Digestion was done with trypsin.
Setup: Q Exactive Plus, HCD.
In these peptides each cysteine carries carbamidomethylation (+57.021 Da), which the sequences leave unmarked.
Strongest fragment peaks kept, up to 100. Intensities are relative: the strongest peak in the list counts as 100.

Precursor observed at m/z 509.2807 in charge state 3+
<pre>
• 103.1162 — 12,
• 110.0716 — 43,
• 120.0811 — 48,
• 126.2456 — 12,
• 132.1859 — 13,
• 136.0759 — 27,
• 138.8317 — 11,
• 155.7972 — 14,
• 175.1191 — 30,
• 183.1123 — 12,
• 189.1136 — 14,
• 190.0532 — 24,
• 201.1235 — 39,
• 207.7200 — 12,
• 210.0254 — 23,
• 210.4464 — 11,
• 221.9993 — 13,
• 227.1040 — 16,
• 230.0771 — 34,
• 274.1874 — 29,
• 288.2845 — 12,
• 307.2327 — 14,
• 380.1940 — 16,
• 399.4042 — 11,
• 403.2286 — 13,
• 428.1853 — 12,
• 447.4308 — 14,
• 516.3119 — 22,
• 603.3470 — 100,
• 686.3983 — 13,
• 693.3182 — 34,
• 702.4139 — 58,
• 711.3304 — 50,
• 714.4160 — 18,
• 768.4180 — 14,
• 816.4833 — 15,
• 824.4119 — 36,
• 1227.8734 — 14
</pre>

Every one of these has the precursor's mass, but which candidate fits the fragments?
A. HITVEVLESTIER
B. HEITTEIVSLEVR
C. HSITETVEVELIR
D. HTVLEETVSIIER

Final answer: B, HEITTEIVSLEVR. Counting the matched b and y ions gives 1 for A, 9 for B, 1 for C and 1 for D.

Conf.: confident, 99%
Ions assigned:
110.0716 immonium H
175.1191 y1
183.1123 internal SL-18
201.1235 internal SL
274.1874 y2
380.1940 b3
403.2286 y3
516.3119 y4
603.3470 y5
693.3182 b6-18
702.4139 y6
711.3304 b6
824.4119 b7